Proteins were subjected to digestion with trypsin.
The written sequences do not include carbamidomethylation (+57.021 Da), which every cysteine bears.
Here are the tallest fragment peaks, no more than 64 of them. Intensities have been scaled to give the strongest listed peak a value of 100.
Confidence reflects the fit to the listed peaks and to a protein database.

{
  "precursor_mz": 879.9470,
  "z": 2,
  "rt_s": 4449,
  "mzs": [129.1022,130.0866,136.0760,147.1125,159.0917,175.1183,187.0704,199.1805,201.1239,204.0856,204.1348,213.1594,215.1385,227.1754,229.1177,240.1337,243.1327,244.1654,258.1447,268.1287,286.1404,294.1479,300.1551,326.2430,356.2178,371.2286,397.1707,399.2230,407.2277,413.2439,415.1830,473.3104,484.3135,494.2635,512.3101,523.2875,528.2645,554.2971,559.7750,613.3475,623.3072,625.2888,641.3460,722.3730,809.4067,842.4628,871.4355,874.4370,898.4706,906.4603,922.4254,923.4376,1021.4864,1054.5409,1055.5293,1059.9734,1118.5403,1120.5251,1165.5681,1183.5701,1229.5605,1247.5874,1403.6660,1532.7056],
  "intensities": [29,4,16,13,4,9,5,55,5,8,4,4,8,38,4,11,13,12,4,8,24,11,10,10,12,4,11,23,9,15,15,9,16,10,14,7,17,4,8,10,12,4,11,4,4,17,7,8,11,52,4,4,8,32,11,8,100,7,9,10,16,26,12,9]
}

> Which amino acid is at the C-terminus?
The residue is lysine (K).

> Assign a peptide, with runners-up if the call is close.
LIEGVEPDPSVETVM(ox)K, probability 99%

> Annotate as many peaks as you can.
147.11 is y1, 294.15 is y2, 494.26 is y4, 623.31 is y5, 722.37 is y6, 809.41 is y7, 906.46 is y8, 1021.49 is y9, 1118.54 is y10, 559.78 is y10(2+), 1247.59 is y11, 1403.67 is y13, 1532.71 is y14, 227.18 is b2, 356.22 is b3, 413.24 is b4, 512.31 is b5, 641.35 is b6, 129.10 is y1-H2O, 130.09 is y1-NH3, 842.46 is y8-CH4SO, 1054.54 is y10-CH4SO, 1229.56 is y11-H2O, 199.18 is a2, 484.31 is a5, 871.44 is p-NH3(2+), 187.07 is internal EG, 201.12 is internal TV, 215.14 is internal IE-CO, 229.12 is internal VE, 243.13 is internal IE, 268.13 is internal EGV-H2O, 286.14 is internal EGV, 300.16 is internal IEG, 397.17 is internal PDPS, 399.22 is internal IEGV, 415.18 is internal EGVE